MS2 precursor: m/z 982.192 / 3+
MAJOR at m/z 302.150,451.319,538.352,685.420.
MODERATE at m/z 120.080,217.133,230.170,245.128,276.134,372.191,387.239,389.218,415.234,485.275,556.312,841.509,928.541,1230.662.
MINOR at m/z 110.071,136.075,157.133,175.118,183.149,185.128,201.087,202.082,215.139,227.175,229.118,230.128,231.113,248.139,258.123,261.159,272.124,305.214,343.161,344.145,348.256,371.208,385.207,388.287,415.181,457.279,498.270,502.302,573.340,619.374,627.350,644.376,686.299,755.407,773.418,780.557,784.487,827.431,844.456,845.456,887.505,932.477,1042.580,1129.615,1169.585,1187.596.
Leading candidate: QFLLAAEAIDDIPFGITSNSGVFSK(tmtpro) [high, 99%]
PTMs: a TMTpro tag on K25 | Molecular formula: C129[13C]7H211N29[15N]2O41 | Calculated mass: 2943.5554 Da | Explained intensity: 84% | Bonds covered: 17 of 24 | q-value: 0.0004 | Protein match: Protein disulfide-isomerase (P4hb, P09103) | Location: 173-197 | Species: Mus musculus | Observed mass: 2943.554 Da
Explained peaks:
y3+: 685.420
y2+: 538.352
y1+: 451.319
internal-PFG: 302.150
b3+: 389.218
y5+: 841.509
imm(F): 120.080
internal-PF-CO: 217.133
b2+: 276.134
b5-NH3+: 556.312
b3-NH3+: 372.191
y6+: 928.541
internal-IPFG: 415.234
y9+: 1230.662
internal-PF: 245.128
b4-NH3+: 485.275
cleaved tag: 305.214
b6-NH3+: 627.350
a2+: 248.139
internal-AAE: 272.124
b7+: 773.418
b3-H2O+: 371.208
internal-FL: 261.159
y7+: 1042.580
internal-SN: 202.082
b11-H2O+: 1169.585
y4+: 784.487
internal-AAEA: 343.161
b5+: 573.340
internal-IDD: 344.145
b8-NH3+: 827.431
internal-LAAE: 385.207
y8+: 1129.615
b2-H2O+: 258.123
internal-AE: 201.087
b8+ isotope: 845.456
b8+: 844.456
internal-AIDD: 415.181
b6+: 644.376
internal-LA: 185.128
b11+: 1187.596
b7-H2O+: 755.407
b4+: 502.302
internal-LL: 227.175
internal-ID: 229.118
internal-IT: 215.139
internal-LA-CO: 157.133

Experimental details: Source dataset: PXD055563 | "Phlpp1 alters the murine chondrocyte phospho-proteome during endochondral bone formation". Sample source (organism): Mus musculus. Experimental condition: material: chondrocytes; extract: total protein (unenriched); fraction: 06. Cleavage enzyme: trypsin. Instrument = Orbitrap Fusion Lumos.